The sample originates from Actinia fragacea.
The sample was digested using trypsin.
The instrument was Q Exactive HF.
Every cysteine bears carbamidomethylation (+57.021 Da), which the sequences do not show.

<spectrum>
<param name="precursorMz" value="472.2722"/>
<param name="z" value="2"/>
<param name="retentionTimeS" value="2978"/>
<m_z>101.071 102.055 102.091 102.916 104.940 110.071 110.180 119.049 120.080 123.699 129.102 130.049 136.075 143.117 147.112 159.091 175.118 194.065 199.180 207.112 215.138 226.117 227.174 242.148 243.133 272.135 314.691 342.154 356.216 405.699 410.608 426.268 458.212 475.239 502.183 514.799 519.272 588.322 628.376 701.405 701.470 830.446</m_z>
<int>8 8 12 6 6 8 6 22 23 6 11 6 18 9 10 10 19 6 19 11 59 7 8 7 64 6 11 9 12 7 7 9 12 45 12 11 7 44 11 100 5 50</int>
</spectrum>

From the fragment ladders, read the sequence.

The precursor, m/z 472.2722 with charge state 2+, has neutral mass 942.530 Da.

y series | from C-terminus | start H2O + H+ (19.018):
y1 175.118: +156.100 = R
y3 475.239: +300.121 = possibly H + Y, or N + W (order not shown)
y4 588.322: +113.083 = L/I
y5 701.405: +113.083 = L/I
y6 830.446: +129.041 = E
How far from the last y ion to MH+? 113.09 = L/I

Reading from the N-terminal end, the b series starts at a proton (1.007):
b2 243.133: +242.126 = possibly E + L/I, or K + N (order not shown)
b3 356.216: +113.083 = L/I

What the steps support is LELL[300.121]R; they leave the rest open. Mass does not tell L from I, so L stands for either.

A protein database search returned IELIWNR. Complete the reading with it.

WN accounts for the 300.121 gap (calc. 300.122).
The peptide's calculated mass is 942.529 Da.

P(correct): 0.99
Peak annotations: y5 at 701.41, b2 at 243.13, a2 at 215.14, y6 at 830.45, y3 at 475.24, y4 at 588.32, y1 at 175.12, int LI-CO at 199.18, y3-NH3 at 458.21, b3 at 356.22, immonium W at 159.09, immonium E at 102.06, int LI at 227.17, y2-NH3 at 272.14